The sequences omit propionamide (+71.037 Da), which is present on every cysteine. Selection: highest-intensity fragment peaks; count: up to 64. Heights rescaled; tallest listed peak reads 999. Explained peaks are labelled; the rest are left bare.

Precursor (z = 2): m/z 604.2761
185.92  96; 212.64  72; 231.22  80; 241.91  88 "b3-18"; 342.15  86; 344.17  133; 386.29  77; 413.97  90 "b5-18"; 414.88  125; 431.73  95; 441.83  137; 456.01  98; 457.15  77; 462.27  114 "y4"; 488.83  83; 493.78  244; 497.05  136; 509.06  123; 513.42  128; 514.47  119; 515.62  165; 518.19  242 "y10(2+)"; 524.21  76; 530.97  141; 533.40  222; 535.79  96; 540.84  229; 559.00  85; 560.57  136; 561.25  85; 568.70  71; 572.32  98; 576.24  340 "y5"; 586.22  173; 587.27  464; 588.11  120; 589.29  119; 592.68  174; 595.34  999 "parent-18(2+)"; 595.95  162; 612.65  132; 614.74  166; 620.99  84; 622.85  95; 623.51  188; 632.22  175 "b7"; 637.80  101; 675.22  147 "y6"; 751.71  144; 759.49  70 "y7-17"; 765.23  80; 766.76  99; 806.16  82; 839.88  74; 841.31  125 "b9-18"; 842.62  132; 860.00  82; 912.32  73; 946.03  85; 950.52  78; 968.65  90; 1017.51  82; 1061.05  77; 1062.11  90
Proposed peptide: GDSGDTVNISDK
Certainty: 99%
Not ruled out: nothing close
Modifications: none
Elemental formula: C47H78N14O23
Precursor error: +1.0 ppm
Explained intensity: 27%
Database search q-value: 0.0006
Species: Desulfovibrio falkowii
Order not fixed by the main ion series: G1-D2, S3-T6, I9-K12

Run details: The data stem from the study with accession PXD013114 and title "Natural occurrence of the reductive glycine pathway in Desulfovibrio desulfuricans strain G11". organism=Desulfovibrio falkowii. Proteins were proteolysed with trypsin. Instrument: LTQ Orbitrap; fragmentation: CID. Fragment m/z values are accurate only to about 0.5.